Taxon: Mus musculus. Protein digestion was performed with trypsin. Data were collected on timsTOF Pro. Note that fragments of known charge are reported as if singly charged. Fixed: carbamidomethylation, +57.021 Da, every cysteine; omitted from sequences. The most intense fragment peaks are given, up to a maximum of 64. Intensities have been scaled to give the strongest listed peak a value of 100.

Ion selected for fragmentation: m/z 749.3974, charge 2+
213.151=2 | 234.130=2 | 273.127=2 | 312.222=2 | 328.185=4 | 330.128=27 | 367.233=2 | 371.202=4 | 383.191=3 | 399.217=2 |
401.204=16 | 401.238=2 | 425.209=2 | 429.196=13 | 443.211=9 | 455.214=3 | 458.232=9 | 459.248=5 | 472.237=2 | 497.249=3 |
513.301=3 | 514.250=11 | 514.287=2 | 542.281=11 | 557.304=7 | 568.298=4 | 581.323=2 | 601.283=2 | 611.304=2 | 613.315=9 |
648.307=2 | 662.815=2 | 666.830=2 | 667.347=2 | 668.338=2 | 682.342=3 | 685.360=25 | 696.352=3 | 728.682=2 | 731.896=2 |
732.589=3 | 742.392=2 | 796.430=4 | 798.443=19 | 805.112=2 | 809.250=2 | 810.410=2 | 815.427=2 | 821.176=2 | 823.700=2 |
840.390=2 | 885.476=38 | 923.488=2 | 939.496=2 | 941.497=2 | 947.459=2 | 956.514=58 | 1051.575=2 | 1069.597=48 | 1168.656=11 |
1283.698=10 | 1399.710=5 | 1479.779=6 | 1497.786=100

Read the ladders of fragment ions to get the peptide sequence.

The precursor has m/z 749.3974 and charge 2+, which gives a neutral mass of 1496.780 Da.

In the y series, reading runs from the C-terminus and begins at water plus a proton (19.018):
y 371.202: +352.184 = residues left unassigned
y 458.232: +87.030 = S
y 557.304: +99.072 = V
y 685.360: +128.056 = Q
y 798.443: +113.083 = L/I
y 885.476: +87.033 = S
y 956.514: +71.038 = A
y 1069.597: +113.083 = L/I
y 1168.656: +99.059 = V
y 1283.698: +115.042 = D
Delta (MH+ - last y): 214.09 = a gap that may be D + V (this step gives no order)

b series read N-terminus first; origin at a proton (1.007):
b 330.128: +329.121 = residues left unassigned
b 429.196: +99.068 = V
b 542.281: +113.085 = L/I
b 613.315: +71.034 = A
b 941.497: +328.182 = residues left unassigned

So far the sequence reads [gap 214.09]DVLASLQVS[gap 352.184], with masses in place of the unread parts. I and L are not distinguished.

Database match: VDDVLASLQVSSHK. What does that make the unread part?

- VD: calculated 214.095, observed 214.09
- SHK: calculated 352.186, observed 352.184
Whole peptide: calculated 1496.783 Da, measured 1496.780.

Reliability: confident
Peak labels: 328.185 [internal DVL], 330.128 [b_3], 371.202 [y_3], 401.204 [a_4], 429.196 [b_4], 443.211 [internal DDVL], 458.232 [y_4], 514.287 [a_5], 542.281 [b_5], 557.304 [y_5], 613.315 [b_6], 667.347 [y_6-18], 668.338 [y_6-17], 682.342 [b_7-18], 685.360 [y_6], 798.443 [y_7], 885.476 [y_8], 923.488 [b_9-18], 939.496 [y_9-17], 941.497 [b_9], 956.514 [y_9], 1051.575 [y_10-18], 1069.597 [y_10], 1168.656 [y_11], 1283.698 [y_12], 1497.786 [prec]